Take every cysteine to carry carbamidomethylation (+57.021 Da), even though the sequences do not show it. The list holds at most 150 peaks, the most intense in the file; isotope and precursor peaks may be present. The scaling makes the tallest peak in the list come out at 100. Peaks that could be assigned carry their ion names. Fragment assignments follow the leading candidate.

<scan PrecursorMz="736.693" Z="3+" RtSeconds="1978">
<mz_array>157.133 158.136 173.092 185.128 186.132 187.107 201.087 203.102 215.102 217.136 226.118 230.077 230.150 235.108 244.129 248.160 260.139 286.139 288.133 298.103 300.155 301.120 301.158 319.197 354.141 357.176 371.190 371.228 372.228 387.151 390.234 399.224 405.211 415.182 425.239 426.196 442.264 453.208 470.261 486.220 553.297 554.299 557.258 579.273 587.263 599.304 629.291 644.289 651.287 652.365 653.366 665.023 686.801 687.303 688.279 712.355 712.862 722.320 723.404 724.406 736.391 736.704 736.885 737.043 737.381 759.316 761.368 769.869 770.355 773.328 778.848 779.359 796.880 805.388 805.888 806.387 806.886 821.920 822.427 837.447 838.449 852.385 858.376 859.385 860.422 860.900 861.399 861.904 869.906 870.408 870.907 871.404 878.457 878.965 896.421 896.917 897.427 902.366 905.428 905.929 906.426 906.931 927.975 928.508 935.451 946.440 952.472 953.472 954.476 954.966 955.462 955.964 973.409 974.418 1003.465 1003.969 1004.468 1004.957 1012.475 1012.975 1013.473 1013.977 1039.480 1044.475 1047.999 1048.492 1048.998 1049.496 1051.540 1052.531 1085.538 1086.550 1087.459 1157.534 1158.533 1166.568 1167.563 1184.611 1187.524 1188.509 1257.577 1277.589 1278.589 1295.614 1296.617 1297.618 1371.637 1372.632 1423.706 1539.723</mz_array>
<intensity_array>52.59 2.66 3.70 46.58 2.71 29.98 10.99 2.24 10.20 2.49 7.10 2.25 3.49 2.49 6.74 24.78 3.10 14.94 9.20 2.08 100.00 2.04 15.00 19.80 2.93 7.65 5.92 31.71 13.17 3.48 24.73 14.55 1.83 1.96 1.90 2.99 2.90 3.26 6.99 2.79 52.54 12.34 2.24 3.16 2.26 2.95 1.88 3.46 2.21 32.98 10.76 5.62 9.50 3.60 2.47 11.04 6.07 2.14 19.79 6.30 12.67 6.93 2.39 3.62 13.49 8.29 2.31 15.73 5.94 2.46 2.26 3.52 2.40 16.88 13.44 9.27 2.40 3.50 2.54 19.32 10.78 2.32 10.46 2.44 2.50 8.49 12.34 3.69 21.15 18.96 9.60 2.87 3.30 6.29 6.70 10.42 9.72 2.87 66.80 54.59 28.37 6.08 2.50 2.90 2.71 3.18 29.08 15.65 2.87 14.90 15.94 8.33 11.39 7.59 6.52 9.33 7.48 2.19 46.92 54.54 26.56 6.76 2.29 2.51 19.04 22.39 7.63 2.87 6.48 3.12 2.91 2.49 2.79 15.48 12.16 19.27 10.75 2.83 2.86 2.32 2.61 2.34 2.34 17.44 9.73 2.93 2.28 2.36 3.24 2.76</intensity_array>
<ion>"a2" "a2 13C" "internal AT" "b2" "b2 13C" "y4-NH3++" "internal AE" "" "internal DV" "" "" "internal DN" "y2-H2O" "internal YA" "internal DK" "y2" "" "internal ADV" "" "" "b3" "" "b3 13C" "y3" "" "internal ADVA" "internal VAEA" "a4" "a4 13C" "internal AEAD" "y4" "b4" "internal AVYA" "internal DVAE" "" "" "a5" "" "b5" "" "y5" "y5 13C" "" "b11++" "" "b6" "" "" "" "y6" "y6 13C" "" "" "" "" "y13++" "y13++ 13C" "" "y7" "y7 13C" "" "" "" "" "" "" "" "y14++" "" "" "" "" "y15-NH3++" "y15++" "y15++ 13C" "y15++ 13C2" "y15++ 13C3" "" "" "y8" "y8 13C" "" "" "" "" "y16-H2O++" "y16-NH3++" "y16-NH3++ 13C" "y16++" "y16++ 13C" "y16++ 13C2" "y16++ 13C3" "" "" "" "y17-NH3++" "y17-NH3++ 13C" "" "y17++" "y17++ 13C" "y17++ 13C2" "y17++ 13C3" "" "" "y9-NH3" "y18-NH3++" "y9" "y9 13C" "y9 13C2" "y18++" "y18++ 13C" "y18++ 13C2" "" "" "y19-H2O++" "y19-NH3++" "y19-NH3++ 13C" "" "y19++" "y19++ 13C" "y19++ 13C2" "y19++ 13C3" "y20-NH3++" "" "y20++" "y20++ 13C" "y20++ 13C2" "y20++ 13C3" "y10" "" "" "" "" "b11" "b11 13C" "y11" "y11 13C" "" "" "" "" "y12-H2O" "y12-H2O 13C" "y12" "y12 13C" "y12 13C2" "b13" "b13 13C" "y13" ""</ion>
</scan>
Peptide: LADVAEADKEDVDNAVYAATK [confident, 99%]
Mods: none; Molecular formula: C94H150N24O37; Share of listed intensity explained: 85%; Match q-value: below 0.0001

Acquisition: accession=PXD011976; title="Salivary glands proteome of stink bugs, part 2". Species of origin: Nezara viridula. Sample details: material: salivary glands; sex and stage: mature female; extract: soluble protein extract, trypsin digest. Proteolysis was carried out with trypsin. The mass spectrometer used for acquisition was Q Exactive Plus.